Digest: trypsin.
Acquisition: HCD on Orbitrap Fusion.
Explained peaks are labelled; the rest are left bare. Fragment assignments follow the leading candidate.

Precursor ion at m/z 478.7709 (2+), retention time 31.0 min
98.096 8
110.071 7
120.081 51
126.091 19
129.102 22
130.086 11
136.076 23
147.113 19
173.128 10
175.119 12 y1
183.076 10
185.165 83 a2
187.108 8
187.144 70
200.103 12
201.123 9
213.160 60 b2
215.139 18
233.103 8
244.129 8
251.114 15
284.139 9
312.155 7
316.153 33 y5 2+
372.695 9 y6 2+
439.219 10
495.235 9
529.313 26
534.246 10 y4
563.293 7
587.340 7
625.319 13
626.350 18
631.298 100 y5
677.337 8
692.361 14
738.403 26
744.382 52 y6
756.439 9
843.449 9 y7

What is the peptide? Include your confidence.
IVLPNMNR
ID confidence: 0.99

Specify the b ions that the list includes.
b2.